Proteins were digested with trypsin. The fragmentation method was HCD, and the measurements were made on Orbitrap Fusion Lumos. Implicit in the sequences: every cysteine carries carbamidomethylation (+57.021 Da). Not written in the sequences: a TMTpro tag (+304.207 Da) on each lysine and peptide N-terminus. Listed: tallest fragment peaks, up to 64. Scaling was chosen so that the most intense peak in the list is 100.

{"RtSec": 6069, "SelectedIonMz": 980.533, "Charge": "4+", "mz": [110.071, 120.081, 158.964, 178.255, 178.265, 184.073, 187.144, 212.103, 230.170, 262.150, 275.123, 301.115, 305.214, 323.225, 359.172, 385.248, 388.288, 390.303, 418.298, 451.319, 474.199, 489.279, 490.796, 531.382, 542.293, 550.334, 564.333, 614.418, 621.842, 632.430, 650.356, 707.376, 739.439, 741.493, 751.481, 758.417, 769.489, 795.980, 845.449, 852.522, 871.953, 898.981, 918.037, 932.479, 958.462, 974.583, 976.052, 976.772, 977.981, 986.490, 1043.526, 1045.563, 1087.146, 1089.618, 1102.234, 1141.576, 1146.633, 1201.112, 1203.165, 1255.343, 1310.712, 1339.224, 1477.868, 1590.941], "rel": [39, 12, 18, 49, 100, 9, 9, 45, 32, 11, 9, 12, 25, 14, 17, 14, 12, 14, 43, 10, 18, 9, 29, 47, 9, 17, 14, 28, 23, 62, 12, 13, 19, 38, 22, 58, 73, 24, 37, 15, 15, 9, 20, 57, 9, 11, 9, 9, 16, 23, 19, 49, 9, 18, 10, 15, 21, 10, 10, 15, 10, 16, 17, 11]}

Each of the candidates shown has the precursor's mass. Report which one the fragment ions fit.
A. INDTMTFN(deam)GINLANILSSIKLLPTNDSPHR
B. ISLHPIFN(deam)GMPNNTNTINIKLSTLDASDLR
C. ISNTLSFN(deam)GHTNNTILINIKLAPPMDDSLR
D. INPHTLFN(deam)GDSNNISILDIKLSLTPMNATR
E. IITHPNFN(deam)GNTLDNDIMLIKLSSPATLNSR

Final answer: E, IITHPNFN(deam)GNTLDNDIMLIKLSSPATLNSR.

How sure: 0.98
Identified fragments: 110.071 imm. H, 120.081 imm. F, 212.103 internal PN, 262.150 y2, 305.214 intact tag, 359.172 y3-NH3, 385.248 b4^2, 390.303 a1, 418.298 b1, 474.199 internal PNFN(deam), 489.279 y4, 490.796 b6^2, 531.382 b2, 564.333 b7^2, 614.418 b3-H2O, 621.842 b8^2, 632.430 b3, 650.356 b9^2, 707.376 b10^2, 739.439 y11^2, 741.493 a4, 751.481 b4-H2O, 758.417 y7, 769.489 b4, 795.980 y12^2, 845.449 y8, 852.522 y13^2, 871.953 b13^2, 918.037 y14^2, 932.479 y9, 974.583 y15^2, 977.981 b15-NH3^2, 986.490 b15^2, 1045.563 y10, 1146.633 y18^2, 1203.165 y19^2, 1310.712 y21^2, 1339.224 y22^2, 1477.868 y11, 1590.941 y12